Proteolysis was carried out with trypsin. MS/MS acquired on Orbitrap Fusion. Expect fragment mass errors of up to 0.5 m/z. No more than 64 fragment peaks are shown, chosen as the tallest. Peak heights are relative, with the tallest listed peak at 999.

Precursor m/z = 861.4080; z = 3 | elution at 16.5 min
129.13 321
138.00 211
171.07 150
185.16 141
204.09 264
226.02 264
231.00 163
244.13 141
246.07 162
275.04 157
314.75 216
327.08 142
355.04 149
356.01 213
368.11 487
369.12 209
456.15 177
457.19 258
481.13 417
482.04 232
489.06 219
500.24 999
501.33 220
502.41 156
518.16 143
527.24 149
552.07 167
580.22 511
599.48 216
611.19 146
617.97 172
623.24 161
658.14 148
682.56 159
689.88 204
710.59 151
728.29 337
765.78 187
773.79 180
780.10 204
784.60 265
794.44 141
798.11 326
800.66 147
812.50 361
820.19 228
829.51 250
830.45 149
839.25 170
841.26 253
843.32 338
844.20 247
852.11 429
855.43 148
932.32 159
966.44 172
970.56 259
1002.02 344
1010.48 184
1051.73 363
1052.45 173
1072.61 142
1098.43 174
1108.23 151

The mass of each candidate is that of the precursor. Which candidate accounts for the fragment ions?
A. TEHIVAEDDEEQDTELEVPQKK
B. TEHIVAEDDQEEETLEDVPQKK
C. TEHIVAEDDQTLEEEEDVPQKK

A, TEHIVAEDDEEQDTELEVPQKK.

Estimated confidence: 0.99
Fragment ions: y2 275.04, y2²⁺ 138.00, y4 500.24, y5 599.48, y6 728.29, y7 841.26, y8 970.56, y11²⁺ 658.14, y16²⁺ 966.44, y17²⁺ 1002.02, y18²⁺ 1051.73, y19²⁺ 1108.23, b2 231.00, b3 368.11, b4 481.13, b5 580.22, b9 1010.48, y1-H2O 129.13, b12-H2O²⁺ 689.88, prec-H2O³⁺ 855.43, y4 isotope 501.33